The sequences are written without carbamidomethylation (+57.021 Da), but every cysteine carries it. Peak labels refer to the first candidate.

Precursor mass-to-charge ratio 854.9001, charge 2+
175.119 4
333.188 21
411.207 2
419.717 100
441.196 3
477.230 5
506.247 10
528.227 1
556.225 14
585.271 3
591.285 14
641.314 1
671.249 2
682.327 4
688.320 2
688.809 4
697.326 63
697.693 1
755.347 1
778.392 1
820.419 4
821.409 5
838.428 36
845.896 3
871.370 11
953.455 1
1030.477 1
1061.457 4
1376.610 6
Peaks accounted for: y1+ at 175.12 | y3+ at 333.19 | y7-NH3++ at 411.21 | y7++ at 419.72 | int. DPDL at 441.20 | y8++ at 477.23 | int. DPRH at 506.25 | b5+ at 528.23 | int. PDLDD at 556.23 | y5+ at 585.27 | y10++ at 591.29 | b6+ at 641.31 | y12-H2O++ at 688.32 | b12++ at 688.81 | y12++ at 697.33 | y7-H2O+ at 820.42 | y7-NH3+ at 821.41 | y7+ at 838.43 | precursor-H2O++ at 845.90 | b8+ at 871.37 | y8+ at 953.46 | b12+ at 1376.61
Call: LSDPDLDDPRHDTGR
Confidence: 99%
Alternative assignments: none
Molecular formula: C69H109N23O28; Backbone bonds with an ion: 8 of 14

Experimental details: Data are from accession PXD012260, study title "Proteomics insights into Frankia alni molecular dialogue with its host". Sampled organism(s): Frankia alni ACN14a. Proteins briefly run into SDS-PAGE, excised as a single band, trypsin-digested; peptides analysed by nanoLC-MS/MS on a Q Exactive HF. The sample: strain: ACN14a. The protein sample was treated with trypsin for digestion.